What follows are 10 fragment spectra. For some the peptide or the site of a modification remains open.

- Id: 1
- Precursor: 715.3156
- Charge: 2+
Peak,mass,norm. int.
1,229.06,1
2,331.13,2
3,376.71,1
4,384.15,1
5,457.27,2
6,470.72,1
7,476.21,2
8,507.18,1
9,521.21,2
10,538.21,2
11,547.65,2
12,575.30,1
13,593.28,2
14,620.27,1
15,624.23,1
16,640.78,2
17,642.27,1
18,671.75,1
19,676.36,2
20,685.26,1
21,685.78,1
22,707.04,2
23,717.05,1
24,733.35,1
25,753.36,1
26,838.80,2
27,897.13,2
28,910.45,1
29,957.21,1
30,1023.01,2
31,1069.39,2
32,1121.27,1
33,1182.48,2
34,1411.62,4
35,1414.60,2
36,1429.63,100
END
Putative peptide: NMNKEDEGEITK plus a sodium ion in place of a proton (+21.982 Da), site not determined 40% / other 60%
Assignments:
| m/z | ion |
|---|---|
| 229.06 | b2-NH3 |
| 642.27 | b11^2 |
| 676.36 | y6 |
| 1069.39 | b9 |
| 1182.48 | b10 |
| 1429.63 | precursor |

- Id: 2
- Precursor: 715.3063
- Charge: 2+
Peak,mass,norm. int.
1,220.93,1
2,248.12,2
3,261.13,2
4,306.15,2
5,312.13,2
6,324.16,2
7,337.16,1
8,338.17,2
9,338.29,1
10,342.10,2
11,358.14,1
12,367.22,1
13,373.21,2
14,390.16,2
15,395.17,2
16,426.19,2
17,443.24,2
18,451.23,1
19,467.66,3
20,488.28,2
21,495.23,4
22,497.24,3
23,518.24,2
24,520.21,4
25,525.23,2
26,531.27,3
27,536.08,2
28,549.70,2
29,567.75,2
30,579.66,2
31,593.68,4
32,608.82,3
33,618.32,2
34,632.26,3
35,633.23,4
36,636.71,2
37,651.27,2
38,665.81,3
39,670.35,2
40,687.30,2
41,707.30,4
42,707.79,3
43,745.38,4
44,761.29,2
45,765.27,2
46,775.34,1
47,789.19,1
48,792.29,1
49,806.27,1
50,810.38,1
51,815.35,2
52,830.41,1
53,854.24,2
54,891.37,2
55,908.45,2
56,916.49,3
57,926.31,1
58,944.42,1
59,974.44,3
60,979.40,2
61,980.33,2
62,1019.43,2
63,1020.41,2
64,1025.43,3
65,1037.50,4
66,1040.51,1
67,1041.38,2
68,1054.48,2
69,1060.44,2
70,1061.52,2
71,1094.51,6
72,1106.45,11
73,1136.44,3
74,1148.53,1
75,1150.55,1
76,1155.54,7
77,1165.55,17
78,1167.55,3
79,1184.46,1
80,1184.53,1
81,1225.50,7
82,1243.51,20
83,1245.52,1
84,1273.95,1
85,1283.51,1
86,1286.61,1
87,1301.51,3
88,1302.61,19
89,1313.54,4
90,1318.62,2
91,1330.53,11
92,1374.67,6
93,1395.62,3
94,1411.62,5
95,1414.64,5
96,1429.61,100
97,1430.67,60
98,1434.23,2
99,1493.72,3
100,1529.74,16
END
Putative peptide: VSHSEDDC(+57.02)LAFK plus a sodium ion in place of a proton (+21.982 Da), site not determined 40% / other 60%
Assignments:
| m/z | ion |
|---|---|
| 306.15 | b3-H2O |
| 324.16 | b3 |
| 467.66 | b8-H2O^2 |
| 775.34 | y6 |
| 792.29 | b7 |
| 1019.43 | y8 |
| 1106.45 | y9 |
| 1136.44 | b10 |
| 1225.50 | y10-H2O |
| 1243.51 | y10 |
| 1283.51 | b11 |
| 1313.54 | y11-NH3 |
| 1330.53 | y11 |
| 1429.61 | precursor |

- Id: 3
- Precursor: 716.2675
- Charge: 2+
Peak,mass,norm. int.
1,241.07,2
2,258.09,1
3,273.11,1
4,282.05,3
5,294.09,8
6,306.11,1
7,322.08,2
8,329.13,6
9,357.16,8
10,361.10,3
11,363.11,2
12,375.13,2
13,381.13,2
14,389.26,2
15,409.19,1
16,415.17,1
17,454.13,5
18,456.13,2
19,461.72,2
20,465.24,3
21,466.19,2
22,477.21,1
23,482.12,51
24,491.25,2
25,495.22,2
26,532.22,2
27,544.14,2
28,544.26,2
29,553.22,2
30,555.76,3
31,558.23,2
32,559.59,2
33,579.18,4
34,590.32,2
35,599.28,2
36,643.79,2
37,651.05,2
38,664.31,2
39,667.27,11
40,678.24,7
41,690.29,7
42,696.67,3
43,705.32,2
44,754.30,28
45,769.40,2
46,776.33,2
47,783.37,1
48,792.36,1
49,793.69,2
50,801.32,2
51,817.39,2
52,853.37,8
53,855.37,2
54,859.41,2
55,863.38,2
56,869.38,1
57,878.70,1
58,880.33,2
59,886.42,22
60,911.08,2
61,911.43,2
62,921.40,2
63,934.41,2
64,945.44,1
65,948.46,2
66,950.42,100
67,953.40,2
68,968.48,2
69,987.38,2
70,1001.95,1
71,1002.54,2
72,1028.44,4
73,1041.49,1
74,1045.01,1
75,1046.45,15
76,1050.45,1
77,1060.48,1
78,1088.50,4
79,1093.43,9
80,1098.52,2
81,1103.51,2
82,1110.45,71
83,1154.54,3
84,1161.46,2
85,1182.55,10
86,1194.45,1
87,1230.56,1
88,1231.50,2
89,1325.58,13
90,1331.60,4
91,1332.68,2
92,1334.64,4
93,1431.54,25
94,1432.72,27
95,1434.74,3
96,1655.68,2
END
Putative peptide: C(+119.00)VC(+57.02)PVSNAM(+15.99)C(+57.02)R 85% / other 15%
Monoisotopic mass: 1430.5233 Da
Assignments:
| m/z | ion |
|---|---|
| 294.09 | a2 |
| 322.08 | b2 |
| 357.16 | int VC(+57.02)P |
| 454.13 | a3 |
| 482.12 | b3 |
| 553.22 | y4 |
| 579.18 | b4 |
| 667.27 | y5 |
| 678.24 | b5 |
| 754.30 | y6 |
| 853.37 | y7 |
| 886.42 | y8-CH4SO |
| 950.42 | y8 |
| 1046.45 | y9-CH4SO |
| 1093.43 | y9-NH3 |
| 1110.45 | y9 |
| 1431.54 | precursor |

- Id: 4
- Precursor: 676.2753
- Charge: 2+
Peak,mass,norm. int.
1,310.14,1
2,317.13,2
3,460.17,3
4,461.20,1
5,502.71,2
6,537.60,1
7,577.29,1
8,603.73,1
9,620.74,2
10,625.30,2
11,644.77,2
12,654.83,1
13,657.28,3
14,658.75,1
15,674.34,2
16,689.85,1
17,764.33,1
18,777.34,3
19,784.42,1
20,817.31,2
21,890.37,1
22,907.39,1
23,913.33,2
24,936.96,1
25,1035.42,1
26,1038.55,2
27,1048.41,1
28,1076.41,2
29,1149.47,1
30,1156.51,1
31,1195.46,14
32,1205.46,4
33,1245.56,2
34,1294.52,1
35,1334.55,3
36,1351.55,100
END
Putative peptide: GVC(+57.02)EETSGAYEK and a sodium ion in place of a proton (+21.982 Da), position not fixed by the fragments 90%
Assignments:
| m/z | ion |
|---|---|
| 317.13 | b3 |
| 461.20 | y3 |
| 777.34 | y7 |
| 1035.42 | y9 |
| 1195.46 | y10 |
| 1205.46 | b11 |
| 1294.52 | y11 |
| 1351.55 | precursor |

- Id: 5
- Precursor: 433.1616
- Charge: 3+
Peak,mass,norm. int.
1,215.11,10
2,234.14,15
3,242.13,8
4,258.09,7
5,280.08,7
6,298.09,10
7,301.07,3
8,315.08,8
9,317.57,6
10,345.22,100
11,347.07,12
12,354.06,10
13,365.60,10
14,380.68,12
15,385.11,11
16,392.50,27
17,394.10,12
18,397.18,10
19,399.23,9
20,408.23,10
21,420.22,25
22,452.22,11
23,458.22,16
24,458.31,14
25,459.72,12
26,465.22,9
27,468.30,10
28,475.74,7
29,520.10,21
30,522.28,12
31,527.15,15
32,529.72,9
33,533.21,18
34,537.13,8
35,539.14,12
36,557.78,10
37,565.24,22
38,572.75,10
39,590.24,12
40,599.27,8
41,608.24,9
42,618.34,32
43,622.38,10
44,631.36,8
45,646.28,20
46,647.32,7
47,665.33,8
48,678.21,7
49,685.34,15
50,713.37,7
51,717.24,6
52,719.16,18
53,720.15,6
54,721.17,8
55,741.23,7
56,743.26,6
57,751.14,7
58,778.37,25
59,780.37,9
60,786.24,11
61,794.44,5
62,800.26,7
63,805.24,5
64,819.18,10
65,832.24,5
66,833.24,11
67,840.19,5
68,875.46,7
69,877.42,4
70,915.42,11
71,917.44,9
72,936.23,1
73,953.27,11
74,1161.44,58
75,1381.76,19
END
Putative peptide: C(+119.00)C(+57.02)HC(+57.02)C(+57.02)LLGR 90%
Monoisotopic mass: 1296.4654 Da
Assignments:
| m/z | ion |
|---|---|
| 215.11 | y2-NH3 |
| 345.22 | y3 |
| 458.22 | y7^2 |
| 458.31 | y4 |
| 520.10 | b3 |
| 529.72 | y8-NH3^2 |
| 618.34 | y5 |
| 778.37 | y6 |
| 840.19 | b5 |
| 915.42 | y7 |
| 953.27 | b6 |

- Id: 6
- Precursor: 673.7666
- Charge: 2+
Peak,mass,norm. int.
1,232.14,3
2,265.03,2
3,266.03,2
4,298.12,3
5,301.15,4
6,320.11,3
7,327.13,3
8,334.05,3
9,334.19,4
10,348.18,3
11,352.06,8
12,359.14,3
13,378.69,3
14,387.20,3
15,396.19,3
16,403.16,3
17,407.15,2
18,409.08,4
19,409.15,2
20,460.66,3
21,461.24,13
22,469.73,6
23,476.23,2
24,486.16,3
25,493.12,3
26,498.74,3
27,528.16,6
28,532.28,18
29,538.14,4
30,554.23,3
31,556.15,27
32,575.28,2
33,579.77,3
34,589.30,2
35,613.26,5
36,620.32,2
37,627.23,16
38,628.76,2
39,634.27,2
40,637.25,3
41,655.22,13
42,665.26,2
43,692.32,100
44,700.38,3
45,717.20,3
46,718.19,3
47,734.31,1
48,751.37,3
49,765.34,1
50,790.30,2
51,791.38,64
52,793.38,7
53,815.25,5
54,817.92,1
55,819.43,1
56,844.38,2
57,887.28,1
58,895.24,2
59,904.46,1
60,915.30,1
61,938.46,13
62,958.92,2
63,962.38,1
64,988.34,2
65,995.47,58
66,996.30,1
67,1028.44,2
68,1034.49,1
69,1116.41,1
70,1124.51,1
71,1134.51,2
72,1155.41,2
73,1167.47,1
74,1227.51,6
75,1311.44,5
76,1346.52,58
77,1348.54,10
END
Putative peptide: C(+119.00)EGFVC(+57.02)AQTGR 90%
Monoisotopic mass: 1345.5213 Da
Assignments:
| m/z | ion |
|---|---|
| 232.14 | y2 |
| 334.05 | b2-H2O |
| 352.06 | b2 |
| 396.19 | y7^2 |
| 409.08 | b3 |
| 461.24 | y4 |
| 469.73 | y8^2 |
| 528.16 | a4 |
| 532.28 | y5 |
| 538.14 | b4-H2O |
| 556.15 | b4 |
| 627.23 | a5 |
| 655.22 | b5 |
| 665.26 | precursor-NH3^2 |
| 692.32 | y6 |
| 791.38 | y7 |
| 815.25 | b6 |
| 938.46 | y8 |
| 995.47 | y9 |
| 1124.51 | y10 |
| 1155.41 | b10-NH3 |
| 1346.52 | precursor |

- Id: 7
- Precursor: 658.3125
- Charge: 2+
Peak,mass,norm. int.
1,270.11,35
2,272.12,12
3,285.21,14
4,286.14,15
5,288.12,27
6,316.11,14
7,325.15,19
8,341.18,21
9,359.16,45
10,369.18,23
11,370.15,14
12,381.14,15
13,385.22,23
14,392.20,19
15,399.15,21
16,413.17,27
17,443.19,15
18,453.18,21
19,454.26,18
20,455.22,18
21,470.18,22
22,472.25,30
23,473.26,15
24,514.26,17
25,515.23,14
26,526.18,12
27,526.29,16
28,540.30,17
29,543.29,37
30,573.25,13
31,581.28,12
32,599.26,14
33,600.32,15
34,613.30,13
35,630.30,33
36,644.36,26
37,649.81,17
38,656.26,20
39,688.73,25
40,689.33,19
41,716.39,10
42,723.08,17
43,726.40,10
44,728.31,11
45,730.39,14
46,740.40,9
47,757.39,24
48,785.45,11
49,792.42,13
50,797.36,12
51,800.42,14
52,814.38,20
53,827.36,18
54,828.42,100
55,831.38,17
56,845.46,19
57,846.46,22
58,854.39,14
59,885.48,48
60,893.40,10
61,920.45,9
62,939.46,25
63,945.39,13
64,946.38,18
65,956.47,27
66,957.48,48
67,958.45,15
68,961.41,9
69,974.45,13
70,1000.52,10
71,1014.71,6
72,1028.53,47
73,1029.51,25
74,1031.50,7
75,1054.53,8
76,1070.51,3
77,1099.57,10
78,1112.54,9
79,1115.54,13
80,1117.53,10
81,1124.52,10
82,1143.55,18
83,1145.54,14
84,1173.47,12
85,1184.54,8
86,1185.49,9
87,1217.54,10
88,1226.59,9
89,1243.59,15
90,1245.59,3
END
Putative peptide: ATDAEADVASLN(-17.03)R 70% / other 30%
Assignments:
| m/z | ion |
|---|---|
| 270.11 | b3-H2O |
| 288.12 | b3 |
| 359.16 | b4 |
| 369.18 | int ASLN(-17.03) |
| 385.22 | y3 |
| 455.22 | y4-NH3 |
| 472.25 | y4 |
| 543.29 | y5 |
| 656.26 | b7-H2O |
| 757.39 | y7 |
| 828.42 | y8 |
| 939.46 | y9-H2O |
| 957.48 | y9 |
| 1143.55 | y11 |

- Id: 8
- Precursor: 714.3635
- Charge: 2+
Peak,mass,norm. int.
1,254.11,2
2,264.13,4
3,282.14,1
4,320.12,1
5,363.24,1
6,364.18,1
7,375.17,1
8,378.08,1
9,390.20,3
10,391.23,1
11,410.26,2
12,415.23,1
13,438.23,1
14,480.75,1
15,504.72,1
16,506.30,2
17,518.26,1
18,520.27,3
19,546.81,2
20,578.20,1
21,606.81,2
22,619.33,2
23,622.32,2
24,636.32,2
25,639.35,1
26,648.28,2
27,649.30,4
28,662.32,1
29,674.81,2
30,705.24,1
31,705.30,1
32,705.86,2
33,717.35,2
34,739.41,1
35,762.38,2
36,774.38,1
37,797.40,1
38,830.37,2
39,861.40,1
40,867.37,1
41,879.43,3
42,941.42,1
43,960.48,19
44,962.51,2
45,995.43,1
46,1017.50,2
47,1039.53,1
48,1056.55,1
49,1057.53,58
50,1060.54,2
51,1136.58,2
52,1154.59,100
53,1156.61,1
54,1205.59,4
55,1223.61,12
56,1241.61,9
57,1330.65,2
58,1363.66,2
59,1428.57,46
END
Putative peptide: VSSPPPTIMQQN(+0.98)K 75% / VSSPPPTIMQQ(+0.98)NK 25%
Too few site-determining ions to place the modification firmly.
Assignments (best match):
| m/z | ion |
|---|---|
| 390.20 | y3 |
| 480.75 | y8^2 |
| 506.30 | int PPPTI |
| 518.26 | y4 |
| 520.27 | y9-H2O^2 |
| 649.30 | y5 |
| 762.38 | y6 |
| 960.48 | y8 |
| 1039.53 | y9-H2O |
| 1057.53 | y9 |
| 1136.58 | y10-H2O |
| 1154.59 | y10 |
| 1223.61 | y11-H2O |
| 1241.61 | y11 |

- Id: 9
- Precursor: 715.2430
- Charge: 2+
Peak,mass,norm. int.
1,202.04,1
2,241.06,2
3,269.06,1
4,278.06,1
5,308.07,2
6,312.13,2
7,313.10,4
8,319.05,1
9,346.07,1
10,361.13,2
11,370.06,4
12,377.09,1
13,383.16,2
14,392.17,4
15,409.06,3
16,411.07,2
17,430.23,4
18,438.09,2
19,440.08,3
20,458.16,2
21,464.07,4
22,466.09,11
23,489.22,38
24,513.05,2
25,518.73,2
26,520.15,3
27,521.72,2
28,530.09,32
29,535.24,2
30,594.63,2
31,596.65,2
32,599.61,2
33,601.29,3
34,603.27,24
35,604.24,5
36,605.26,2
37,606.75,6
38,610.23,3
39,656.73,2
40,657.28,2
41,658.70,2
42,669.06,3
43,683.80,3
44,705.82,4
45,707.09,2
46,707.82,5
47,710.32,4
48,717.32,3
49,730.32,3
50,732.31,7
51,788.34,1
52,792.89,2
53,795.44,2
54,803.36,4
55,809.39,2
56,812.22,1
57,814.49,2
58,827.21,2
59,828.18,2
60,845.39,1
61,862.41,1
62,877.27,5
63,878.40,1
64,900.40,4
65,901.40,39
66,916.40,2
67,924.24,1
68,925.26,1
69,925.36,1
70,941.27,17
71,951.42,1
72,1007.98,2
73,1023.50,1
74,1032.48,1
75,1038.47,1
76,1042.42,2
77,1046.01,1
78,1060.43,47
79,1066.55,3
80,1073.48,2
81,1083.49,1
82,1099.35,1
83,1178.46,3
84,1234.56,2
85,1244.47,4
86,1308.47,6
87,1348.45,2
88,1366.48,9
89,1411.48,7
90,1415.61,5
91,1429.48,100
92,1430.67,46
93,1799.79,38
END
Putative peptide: C(+119.00)M(+15.99)C(+57.02)PAENPGC(+57.02)R 90%
Monoisotopic mass: 1428.4713 Da
Assignments:
| m/z | ion |
|---|---|
| 370.06 | b2 |
| 392.17 | y3 |
| 466.09 | b3-CH4SO |
| 489.22 | y4 |
| 521.72 | y9-H2O^2 |
| 530.09 | b3 |
| 603.27 | y5 |
| 604.24 | y10^2 |
| 732.31 | y6 |
| 803.36 | y7 |
| 827.21 | b6 |
| 877.27 | b7-CH4SO |
| 900.40 | y8 |
| 924.24 | b7-NH3 |
| 941.27 | b7 |
| 1042.42 | y9-H2O |
| 1060.43 | y9 |
| 1429.48 | precursor |

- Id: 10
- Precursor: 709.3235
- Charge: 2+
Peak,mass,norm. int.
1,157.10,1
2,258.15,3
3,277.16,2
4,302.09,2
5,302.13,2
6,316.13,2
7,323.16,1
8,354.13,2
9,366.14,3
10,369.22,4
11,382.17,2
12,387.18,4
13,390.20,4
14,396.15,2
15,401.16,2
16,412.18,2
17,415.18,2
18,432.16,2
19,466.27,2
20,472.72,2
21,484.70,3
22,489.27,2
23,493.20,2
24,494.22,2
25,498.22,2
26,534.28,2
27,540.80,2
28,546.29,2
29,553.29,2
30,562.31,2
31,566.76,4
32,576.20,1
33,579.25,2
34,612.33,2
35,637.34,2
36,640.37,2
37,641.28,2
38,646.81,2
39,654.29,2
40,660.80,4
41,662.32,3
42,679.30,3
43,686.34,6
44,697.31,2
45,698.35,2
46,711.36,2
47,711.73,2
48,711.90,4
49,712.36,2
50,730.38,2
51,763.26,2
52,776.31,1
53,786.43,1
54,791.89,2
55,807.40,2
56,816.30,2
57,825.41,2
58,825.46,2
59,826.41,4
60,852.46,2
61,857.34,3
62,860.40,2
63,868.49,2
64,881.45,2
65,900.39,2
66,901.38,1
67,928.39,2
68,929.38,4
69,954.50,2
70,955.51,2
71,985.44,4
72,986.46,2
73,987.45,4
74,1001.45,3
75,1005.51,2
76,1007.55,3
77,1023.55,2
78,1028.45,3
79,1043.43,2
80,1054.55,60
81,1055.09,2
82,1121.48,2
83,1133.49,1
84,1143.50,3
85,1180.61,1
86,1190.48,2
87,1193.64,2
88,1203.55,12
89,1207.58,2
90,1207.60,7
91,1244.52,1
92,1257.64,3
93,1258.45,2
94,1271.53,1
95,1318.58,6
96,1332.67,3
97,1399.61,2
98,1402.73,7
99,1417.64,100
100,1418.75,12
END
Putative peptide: unassigned

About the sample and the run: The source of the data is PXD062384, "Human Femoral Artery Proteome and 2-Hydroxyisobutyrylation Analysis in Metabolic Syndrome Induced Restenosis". The sample under study is from Homo sapiens. Proteolysis: trypsin. The mass spectrometer used for acquisition was timsTOF Pro. Note that fragments of known charge are reported as if singly charged.